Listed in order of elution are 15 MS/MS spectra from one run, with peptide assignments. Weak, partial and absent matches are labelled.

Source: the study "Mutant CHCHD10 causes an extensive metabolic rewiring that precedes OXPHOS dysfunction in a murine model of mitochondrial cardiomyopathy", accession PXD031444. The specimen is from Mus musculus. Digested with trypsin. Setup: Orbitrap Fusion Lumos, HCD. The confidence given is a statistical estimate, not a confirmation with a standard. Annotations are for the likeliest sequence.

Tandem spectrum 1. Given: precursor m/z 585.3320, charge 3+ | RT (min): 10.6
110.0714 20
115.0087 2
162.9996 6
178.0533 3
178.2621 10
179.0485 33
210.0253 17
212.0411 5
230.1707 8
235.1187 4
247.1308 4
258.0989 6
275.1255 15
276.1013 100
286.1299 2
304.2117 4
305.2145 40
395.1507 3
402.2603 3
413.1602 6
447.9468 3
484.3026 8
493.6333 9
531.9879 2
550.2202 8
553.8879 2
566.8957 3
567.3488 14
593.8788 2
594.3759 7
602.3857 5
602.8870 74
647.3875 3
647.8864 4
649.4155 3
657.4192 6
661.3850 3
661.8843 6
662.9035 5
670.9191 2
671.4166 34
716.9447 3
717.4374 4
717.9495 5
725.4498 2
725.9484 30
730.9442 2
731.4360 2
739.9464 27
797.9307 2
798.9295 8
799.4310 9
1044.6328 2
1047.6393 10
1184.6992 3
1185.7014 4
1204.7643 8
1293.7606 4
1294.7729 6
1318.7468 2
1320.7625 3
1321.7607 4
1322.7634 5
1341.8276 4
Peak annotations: y1 +C(+57.02) = 179.0485, y2 +P = 276.1013, y3 +H = 413.1602, y4 +H = 550.2202, b5 = 1204.7643, b5++ = 602.8870, b6 +H = 1341.8276, b6++ = 671.4166, b7++ +H = 739.9464, y3-H2O = 395.1507, b5-H2O++ = 593.8788, b5-NH3++ = 594.3759, b6-NH3++ = 662.9035, b7-H2O++ = 730.9442, b7-NH3++ = 731.4360, internal HP = 235.1187, internal HH-CO = 247.1308, internal HH = 275.1255, immonium H = 110.0714, whole tag = 305.2145
First choice: (+304.21)-K(+304.21)RVPDHHPC(+57.02) [secure]
Molecular formula: C64[13C]14H126N20[15N]4O19S
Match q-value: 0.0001
Measured neutral mass: 1752.974 Da

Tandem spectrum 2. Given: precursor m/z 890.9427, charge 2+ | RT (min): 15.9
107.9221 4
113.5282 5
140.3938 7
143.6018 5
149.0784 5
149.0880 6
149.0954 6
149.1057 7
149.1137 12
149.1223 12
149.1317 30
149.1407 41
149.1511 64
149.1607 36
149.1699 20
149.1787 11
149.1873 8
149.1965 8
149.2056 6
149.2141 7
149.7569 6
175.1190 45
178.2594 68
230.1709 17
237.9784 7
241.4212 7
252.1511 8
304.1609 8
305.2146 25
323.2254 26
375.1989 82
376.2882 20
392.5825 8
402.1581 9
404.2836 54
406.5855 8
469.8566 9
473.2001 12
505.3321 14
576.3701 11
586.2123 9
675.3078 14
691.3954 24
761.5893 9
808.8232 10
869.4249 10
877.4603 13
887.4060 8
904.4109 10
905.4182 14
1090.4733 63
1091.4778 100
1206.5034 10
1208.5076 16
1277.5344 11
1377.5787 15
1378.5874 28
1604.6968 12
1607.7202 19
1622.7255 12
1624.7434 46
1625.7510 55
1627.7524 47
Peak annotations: y1 +R = 175.1190, y2 +E = 304.1609, y3 +A = 375.1989, y6 +GQD = 675.3078, y8 +QT = 904.4109, y10 +GE = 1090.4733, y13 +TAD = 1377.5787, b1 +(+304.21)-V = 404.2836, b2 +T = 505.3321, b3 +A = 576.3701, b4 +D = 691.3954, b6 +GE = 877.4603, y4-NH3 = 473.2001, a1 = 376.2882, whole tag = 305.2146
First choice: (+304.21)-VTADGEQTGQDAER [probable]
Molecular formula: C65[13C]7H118N20[15N]2O30
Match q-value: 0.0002
Measured neutral mass: 1779.871 Da

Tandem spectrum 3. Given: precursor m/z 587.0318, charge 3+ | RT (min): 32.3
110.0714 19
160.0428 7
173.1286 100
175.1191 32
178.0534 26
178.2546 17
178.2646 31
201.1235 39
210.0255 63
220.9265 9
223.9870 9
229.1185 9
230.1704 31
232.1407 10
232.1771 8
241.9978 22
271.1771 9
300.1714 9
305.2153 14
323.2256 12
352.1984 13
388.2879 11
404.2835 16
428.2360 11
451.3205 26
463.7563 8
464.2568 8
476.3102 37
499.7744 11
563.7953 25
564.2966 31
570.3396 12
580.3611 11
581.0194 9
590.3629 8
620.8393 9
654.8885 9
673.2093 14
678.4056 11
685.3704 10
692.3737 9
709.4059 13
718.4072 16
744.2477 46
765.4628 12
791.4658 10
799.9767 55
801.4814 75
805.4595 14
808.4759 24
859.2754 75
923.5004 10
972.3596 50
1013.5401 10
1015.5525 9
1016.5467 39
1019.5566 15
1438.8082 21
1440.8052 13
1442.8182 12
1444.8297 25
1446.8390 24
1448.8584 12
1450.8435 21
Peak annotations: y1 +K(+304.21) = 451.3205, y2 +E = 580.3611, y3 +E = 709.4059, y4 +V = 808.4759, y5 +D = 923.5004, y6++ +K(+304.21) = 678.4056, b1 +(+304.21)-V = 404.2835, b3++ +K(+304.21)D = 476.3102, b5++ +VE = 590.3629, b6++ +E = 654.8885, y3-NH3 = 692.3737, whole tag = 305.2153
First choice: (+304.21)-VK(+304.21)DVEEK(+304.21) [probable]
Molecular formula: C60[13C]21H138N12[15N]6O23
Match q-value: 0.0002
Measured neutral mass: 1758.074 Da

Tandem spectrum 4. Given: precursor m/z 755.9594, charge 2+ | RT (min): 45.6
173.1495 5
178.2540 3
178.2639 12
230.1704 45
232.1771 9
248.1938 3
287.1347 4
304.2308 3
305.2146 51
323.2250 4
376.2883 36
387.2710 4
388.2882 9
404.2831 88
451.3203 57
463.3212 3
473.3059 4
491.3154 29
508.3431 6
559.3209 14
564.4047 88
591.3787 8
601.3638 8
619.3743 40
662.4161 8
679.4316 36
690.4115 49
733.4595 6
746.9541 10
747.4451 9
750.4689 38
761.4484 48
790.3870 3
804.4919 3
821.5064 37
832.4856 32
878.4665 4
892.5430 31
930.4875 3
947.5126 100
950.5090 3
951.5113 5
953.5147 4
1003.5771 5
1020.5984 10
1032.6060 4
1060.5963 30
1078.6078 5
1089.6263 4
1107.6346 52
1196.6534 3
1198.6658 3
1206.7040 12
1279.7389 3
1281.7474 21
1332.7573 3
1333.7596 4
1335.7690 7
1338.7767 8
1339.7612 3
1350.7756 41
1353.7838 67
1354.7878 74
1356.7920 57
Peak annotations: y1 +K(+304.21) = 451.3203, y2 +L = 564.4047, y3 +D = 679.4316, y4 +A = 750.4689, y5 +A = 821.5064, y6 +A = 892.5430, y7 +Q = 1020.5984, y8 +S = 1107.6346, b1 +(+304.21)-V = 404.2831, b2 +S = 491.3154, b3 +Q = 619.3743, b4 +A = 690.4115, b5 +A = 761.4484, b6 +A = 832.4856, b7 +D = 947.5126, b8 +L = 1060.5963, y7-NH3 = 1003.5771, y8-H2O = 1089.6263, b2-H2O = 473.3059, b3-H2O = 601.3638, b7-NH3 = 930.4875, a1 = 376.2883, a2 = 463.3212, a3 = 591.3787, a4 = 662.4161, a6 = 804.4919, a8 = 1032.6060, precursor-H2O++ = 746.9541, precursor-NH3++ = 747.4451, internal SQA = 287.1347, whole tag = 305.2146
First choice: (+304.21)-VSQAAADLK(+304.21) [secure]
Molecular formula: C54[13C]14H117N13[15N]4O20
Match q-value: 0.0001
Measured neutral mass: 1509.904 Da

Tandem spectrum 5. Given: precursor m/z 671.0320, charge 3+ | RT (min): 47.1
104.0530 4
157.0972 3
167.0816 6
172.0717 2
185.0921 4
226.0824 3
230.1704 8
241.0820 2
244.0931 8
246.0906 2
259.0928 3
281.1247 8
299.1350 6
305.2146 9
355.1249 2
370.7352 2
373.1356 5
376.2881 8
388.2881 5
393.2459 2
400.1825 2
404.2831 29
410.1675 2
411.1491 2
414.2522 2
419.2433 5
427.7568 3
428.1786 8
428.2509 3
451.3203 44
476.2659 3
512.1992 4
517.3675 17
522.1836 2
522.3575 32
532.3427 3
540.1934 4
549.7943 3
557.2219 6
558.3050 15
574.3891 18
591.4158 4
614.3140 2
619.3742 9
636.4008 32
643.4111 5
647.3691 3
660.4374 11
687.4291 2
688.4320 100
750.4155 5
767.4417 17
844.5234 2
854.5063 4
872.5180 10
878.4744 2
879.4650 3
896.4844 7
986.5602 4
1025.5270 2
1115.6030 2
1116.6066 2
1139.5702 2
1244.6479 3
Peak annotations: y1 +K(+304.21) = 451.3203, y2 +A = 522.3575, y3 +N = 636.4008, y4 +M = 767.4417, y5 +E = 896.4844, y6 +E = 1025.5270, y7 +N = 1139.5702, b1 +(+304.21)-V = 404.2831, b2 +L = 517.3675, b3 +G = 574.3891, b4 +N = 688.4320, b6 +PS = 872.5180, b7 +N = 986.5602, b8 +E = 1115.6030, b9 +E = 1244.6479, y3-NH3 = 619.3742, y4-NH3 = 750.4155, y5-H2O = 878.4744, y5-NH3 = 879.4650, b6-H2O = 854.5063, a1 = 376.2881, a4 = 660.4374, a6 = 844.5234, internal PS-CO = 157.0972, internal PS-H2O = 167.0816, internal GN = 172.0717, internal PS = 185.0921, internal NE-H2O = 226.0824, internal EE-H2O = 241.0820, internal NE = 244.0931, internal MN = 246.0906, internal EE = 259.0928, internal NPS-H2O = 281.1247, internal NPS = 299.1350, internal NEE-H2O = 355.1249, internal NEE = 373.1356, internal PSNE = 428.1786, internal PSNEE = 557.2219, immonium M = 104.0530, whole tag = 305.2146, b8 iso1 = 1116.6066
First choice: (+304.21)-VLGNPSNEEMNAK(+304.21) [secure]
Molecular formula: C73[13C]14H145N19[15N]4O28S
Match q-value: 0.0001
Measured neutral mass: 2010.074 Da

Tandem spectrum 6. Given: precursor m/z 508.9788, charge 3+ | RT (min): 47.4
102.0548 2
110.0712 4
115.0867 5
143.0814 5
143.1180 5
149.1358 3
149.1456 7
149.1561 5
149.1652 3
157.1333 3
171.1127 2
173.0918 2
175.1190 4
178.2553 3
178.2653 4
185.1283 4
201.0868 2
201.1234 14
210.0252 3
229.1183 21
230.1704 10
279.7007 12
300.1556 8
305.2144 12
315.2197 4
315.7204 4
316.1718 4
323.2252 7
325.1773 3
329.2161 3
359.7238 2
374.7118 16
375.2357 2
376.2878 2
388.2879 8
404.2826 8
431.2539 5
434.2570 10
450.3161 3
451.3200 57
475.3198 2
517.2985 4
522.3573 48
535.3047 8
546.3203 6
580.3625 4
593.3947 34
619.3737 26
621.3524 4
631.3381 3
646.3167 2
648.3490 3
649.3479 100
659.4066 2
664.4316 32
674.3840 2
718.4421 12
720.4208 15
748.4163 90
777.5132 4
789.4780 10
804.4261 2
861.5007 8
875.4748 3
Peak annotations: y1 +K(+304.21) = 451.3200, y2 +A = 522.3573, y3 +A = 593.3947, y4 +A = 664.4316, y5 +L = 777.5132, b1 +(+304.21)-E = 434.2570, b2 +T = 535.3047, b3 +N = 649.3479, b4 +V = 748.4163, b5 +L = 861.5007, b2-H2O = 517.2985, b3-H2O = 631.3381, a3 = 621.3524, a4 = 720.4208, internal AA-CO = 115.0867, internal AA = 143.0814, internal LA-CO = 157.1333, internal LA = 185.1283, immonium E = 102.0548, whole tag = 305.2144
First choice: (+304.21)-ETNVLAAAK(+304.21) [secure]
Molecular formula: C55[13C]14H119N13[15N]4O20
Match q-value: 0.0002
Measured neutral mass: 1523.915 Da

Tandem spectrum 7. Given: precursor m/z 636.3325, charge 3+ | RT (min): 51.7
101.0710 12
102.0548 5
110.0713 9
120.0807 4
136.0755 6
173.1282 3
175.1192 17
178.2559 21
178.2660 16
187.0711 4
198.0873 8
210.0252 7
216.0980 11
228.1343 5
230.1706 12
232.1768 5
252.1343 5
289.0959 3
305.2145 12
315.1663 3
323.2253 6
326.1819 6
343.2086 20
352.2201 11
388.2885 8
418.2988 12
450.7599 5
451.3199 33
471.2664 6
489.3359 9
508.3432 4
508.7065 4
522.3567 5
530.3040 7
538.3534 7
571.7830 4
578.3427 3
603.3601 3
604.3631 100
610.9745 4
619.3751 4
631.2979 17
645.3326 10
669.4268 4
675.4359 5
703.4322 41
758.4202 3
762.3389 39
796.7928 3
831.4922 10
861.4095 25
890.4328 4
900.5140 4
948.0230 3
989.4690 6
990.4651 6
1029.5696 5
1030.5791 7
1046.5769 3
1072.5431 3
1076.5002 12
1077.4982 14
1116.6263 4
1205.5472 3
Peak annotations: y1 +R = 175.1192, y3 +PA = 343.2086, y4 +Q = 471.2664, y5 +C(+57.02) = 631.2979, y6 +M = 762.3389, y7 +V = 861.4095, y8 +Q = 989.4690, y9 +S = 1076.5002, b1 +(+304.21)-L = 418.2988, b2 +A = 489.3359, b3 +D = 604.3631, b4 +V = 703.4322, b5 +Q = 831.4922, b7 +SQ = 1046.5769, y3-NH3 = 326.1819, b6-H2O = 900.5140, a4 = 675.4359, internal AD = 187.0711, internal QS-H2O = 198.0873, internal QS = 216.0980, internal VQ = 228.1343, internal C(+57.02)Q = 289.0959, internal VQS = 315.1663, immonium Q = 101.0710, whole tag = 305.2145, y8 iso1 = 990.4651, y9 iso1 = 1077.4982
First choice: (+304.21)-LADVQSQVMC(+57.02)QPAR [secure]
Molecular formula: C73[13C]7H136N22[15N]2O25S2
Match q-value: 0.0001
Measured neutral mass: 1905.976 Da

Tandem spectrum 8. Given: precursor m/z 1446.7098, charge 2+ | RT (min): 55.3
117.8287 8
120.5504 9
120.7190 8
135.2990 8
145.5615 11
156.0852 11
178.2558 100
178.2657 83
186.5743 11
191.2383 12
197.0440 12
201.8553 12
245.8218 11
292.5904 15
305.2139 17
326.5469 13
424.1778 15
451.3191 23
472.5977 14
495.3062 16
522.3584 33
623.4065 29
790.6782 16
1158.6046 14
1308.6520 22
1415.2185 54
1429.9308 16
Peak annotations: y1 +K(+304.21) = 451.3191, y2 +A = 522.3584, y3 +T = 623.4065, b8 = 1308.6520, whole tag = 305.2139
First choice: (+304.21)-EMTERLEDEEEM(+15.99)NAELTAK(+304.21) [uncertain]
Measured neutral mass: 2891.405 Da

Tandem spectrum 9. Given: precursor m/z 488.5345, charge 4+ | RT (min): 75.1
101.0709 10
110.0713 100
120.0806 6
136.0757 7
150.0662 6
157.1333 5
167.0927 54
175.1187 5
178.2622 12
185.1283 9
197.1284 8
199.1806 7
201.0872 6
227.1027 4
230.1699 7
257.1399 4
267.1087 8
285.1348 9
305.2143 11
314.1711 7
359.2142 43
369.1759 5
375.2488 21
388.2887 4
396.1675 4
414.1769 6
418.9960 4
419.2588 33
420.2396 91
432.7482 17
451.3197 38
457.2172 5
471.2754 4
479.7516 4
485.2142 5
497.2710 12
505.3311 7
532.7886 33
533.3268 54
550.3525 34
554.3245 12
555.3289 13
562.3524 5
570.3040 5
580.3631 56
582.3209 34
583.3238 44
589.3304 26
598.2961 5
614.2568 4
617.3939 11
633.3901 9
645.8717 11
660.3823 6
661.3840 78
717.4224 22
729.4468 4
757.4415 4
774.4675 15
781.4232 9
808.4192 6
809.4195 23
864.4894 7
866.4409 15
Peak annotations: y1 +K(+304.21) = 451.3197, y2 +E = 580.3631, y3 +H = 717.4224, y3++ = 359.2142, y4 +F = 864.4894, y4++ = 432.7482, y5++ +E = 497.2710, y6++ +A = 532.7886, y7++ +L = 589.3304, y8++ +I = 645.8717, b1 +(+304.21)-D = 420.2396, b2 +L = 533.3268, b3 +Q = 661.3840, b4 +I = 774.4675, y2-H2O = 562.3524, b4-NH3 = 757.4415, a2 = 505.3311, a3 = 633.3901, internal LA-CO = 157.1333, internal LA = 185.1283, internal AE = 201.0872, internal FH-CO = 257.1399, internal HE = 267.1087, internal FH = 285.1348, internal LAE = 314.1711, internal EFH-H2O = 396.1675, internal EFH = 414.1769, internal AEFH = 485.2142, immonium Q = 101.0709, immonium H = 110.0713, immonium F = 120.0806, whole tag = 305.2143
First choice: (+304.21)-DLQILAEFHEK(+304.21) [secure]
Molecular formula: C77[13C]14H145N17[15N]4O25
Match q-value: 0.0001
Measured neutral mass: 1950.109 Da

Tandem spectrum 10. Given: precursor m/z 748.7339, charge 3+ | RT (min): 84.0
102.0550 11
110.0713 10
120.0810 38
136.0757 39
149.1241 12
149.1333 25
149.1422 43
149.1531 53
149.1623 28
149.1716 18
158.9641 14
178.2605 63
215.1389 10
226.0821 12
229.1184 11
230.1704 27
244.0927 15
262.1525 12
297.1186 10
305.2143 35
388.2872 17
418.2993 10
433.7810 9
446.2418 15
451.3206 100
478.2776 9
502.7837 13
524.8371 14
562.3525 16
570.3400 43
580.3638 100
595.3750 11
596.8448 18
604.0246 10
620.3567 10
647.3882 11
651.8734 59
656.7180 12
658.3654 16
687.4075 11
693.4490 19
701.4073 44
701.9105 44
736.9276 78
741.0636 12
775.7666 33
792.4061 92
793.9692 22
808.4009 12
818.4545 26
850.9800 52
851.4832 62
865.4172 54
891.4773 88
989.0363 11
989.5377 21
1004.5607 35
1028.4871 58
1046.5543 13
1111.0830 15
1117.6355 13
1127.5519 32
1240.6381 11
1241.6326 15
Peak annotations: y2 +SR = 262.1525, y7 = 808.4009, y8 +G = 865.4172, y9 +Y = 1028.4871, y10 +V = 1127.5519, y11 +L = 1240.6381, b1 +(+304.21)-I = 418.2993, b3 +SD = 620.3567, b5 +GD = 792.4061, b6 +V = 891.4773, b7 +I = 1004.5607, b8 +L = 1117.6355, immonium Y = 136.0757, whole tag = 305.2143, y11 iso1 = 1241.6326
First choice: (+304.21)-ISDGDVILVYGC(+57.02)SSLVSR [secure]
Molecular formula: C91[13C]7H163N23[15N]2O32S
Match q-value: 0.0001
Measured neutral mass: 2243.180 Da

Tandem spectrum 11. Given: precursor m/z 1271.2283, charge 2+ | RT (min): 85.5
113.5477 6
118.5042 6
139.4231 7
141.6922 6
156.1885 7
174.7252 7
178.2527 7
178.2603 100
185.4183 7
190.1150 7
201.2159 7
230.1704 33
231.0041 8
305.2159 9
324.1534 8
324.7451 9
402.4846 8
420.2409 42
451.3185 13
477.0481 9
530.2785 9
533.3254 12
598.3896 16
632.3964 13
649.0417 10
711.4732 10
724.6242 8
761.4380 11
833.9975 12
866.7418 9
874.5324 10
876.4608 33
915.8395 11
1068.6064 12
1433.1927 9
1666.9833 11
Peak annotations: y1 +K(+304.21) = 451.3185, y2 +F = 598.3896, y3 +I = 711.4732, y4 +Y = 874.5324, b1 +(+304.21)-D = 420.2409, b2 +I = 533.3254, b3 +V = 632.3964, b4 +E = 761.4380, b5 +D = 876.4608, internal PDK(+304.21)FYI = 1068.6064, whole tag = 305.2159
First choice: (+304.21)-DIVEDPDK(+304.21)FYIFK(+304.21) [secure]
Molecular formula: C102[13C]21H188N18[15N]6O32
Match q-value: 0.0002
Measured neutral mass: 2540.442 Da

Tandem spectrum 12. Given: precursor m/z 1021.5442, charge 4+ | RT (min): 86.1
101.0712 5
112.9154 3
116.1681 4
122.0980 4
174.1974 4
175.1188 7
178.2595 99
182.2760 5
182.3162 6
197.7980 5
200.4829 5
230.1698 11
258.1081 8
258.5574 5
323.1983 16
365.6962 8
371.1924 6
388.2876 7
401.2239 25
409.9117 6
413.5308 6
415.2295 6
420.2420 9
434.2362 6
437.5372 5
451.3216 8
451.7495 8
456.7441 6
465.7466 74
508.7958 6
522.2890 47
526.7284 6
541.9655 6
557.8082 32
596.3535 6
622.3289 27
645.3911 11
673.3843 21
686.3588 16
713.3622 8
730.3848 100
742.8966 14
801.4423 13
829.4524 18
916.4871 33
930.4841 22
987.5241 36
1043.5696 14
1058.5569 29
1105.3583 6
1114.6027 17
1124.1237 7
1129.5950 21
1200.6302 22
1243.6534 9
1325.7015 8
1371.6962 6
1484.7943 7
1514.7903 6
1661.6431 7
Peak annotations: y1 +R = 175.1188, y4 +STA = 434.2362, y7 +PAQ = 730.3848, y7++ = 365.6962, y8 +V = 829.4524, y8++ = 415.2295, y9 +S = 916.4871, y10 +A = 987.5241, y11 +A = 1058.5569, y12 +A = 1129.5950, y13 +A = 1200.6302, y17 = 1514.7903, b1 +(+304.21)-D = 420.2420, y7-NH3 = 713.3622, b4-CH4SO = 673.3843, b5-CH4SO = 801.4423, b6-CH4SO = 930.4841, b7-CH4SO = 1043.5696, b8-CH4SO = 1114.6027, b9-CH4SO = 1243.6534, b11-CH4SO = 1484.7943, internal LQE = 371.1924, immonium Q = 101.0712
First choice: (+304.21)-DM(+15.99)GLQELAEQLQTTK(+304.21)EESGAVAAAASVPAQSTAR [probable]
Molecular formula: C159[13C]14H290N44[15N]4O62S
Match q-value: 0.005
Measured neutral mass: 4082.148 Da

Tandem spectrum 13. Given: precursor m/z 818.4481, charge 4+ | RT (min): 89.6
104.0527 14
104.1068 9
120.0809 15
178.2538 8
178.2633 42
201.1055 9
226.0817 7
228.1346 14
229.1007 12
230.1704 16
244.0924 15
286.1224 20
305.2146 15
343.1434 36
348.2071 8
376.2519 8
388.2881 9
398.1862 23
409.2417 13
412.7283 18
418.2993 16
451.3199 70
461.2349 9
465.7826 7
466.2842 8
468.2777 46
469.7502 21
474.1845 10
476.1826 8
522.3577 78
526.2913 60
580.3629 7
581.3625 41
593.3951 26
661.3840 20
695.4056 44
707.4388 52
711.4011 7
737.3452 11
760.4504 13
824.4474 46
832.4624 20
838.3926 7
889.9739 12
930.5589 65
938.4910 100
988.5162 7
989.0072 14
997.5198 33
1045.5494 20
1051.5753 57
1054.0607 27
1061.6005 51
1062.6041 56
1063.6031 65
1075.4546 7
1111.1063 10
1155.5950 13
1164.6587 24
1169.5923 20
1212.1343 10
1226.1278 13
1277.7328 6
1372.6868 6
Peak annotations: y1 +K(+304.21) = 451.3199, y2 +A = 522.3577, y3 +A = 593.3951, y4 +N = 707.4388, y10++ = 711.4011, y12++ +EL = 832.4624, y13++ +D = 889.9739, y15++ +NT = 997.5198, y16++ +I = 1054.0607, b1 +(+304.21)-Y = 468.2777, b2 +I = 581.3625, b3 +N = 695.4056, b4 +E = 824.4474, b5 +N = 938.4910, b6 +L = 1051.5753, b7 +I = 1164.6587, b8 +I = 1277.7328, b17++ = 1169.5923, b18++ +L = 1226.1278, y15-H2O++ = 988.5162, y15-NH3++ = 989.0072, y16-NH3++ = 1045.5494, internal NE-H2O = 226.0817, internal IN = 228.1346, internal NE = 244.0924, whole tag = 305.2146
First choice: (+304.21)-YINENLIINTDELGRDC(+57.02)LINAAK(+304.21) [secure]
Molecular formula: C130[13C]14H238N34[15N]4O45S
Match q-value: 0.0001
Measured neutral mass: 3269.763 Da

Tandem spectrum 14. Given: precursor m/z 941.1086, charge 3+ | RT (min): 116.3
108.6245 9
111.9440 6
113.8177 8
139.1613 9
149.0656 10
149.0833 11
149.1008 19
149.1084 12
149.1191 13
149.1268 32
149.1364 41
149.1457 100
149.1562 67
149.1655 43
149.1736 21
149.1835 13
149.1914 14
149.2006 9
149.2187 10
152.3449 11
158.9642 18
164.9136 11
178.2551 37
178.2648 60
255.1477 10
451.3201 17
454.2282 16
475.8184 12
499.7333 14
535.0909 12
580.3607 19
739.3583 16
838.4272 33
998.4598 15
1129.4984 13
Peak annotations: y1 +K(+304.21) = 451.3201, y2 +E = 580.3607, b4 = 739.3583, b5 +V = 838.4272, b6 +C(+57.02) = 998.4598, b7 +M = 1129.4984
First choice: (+304.21)-SM(+15.99)EAVC(+57.02)MVMEAFENYEEK(+304.21) [probable]
Molecular formula: C108[13C]14H191N23[15N]4O40S4
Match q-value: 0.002
Measured neutral mass: 2820.304 Da

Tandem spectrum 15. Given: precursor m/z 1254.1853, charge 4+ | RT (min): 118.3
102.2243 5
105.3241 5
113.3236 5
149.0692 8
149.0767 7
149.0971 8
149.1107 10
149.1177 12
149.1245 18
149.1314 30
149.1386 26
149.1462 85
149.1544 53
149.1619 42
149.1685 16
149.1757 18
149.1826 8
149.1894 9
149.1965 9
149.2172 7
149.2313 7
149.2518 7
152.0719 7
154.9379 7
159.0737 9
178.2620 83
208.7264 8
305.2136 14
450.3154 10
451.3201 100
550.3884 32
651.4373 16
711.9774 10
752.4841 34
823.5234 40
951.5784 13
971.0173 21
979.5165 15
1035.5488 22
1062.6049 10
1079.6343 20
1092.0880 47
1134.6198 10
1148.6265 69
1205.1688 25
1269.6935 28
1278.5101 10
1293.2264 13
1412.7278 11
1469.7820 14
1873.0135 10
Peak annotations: y1 +K(+304.21) = 451.3201, y2 +V = 550.3884, y3 +T = 651.4373, y4 +T = 752.4841, y5 +A = 823.5234, y6 +Q = 951.5784, y7 +Q = 1079.6343, b7 = 979.5165, b13++ = 971.0173, b14++ +E = 1035.5488, b15++ +L = 1092.0880, b16++ +I = 1148.6265, b17++ +L = 1205.1688, b18++ +E = 1269.6935, b21++ +GND = 1412.7278, y7-NH3 = 1062.6049, whole tag = 305.2136
First choice: (+304.21)-TGVAC(+57.02)SVSQAQK(+304.21)DELILEGNDIELVSNSAALIQQATTVK(+304.21) [probable]
Molecular formula: C197[13C]21H369N51[15N]6O73S
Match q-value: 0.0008
Measured neutral mass: 5012.712 Da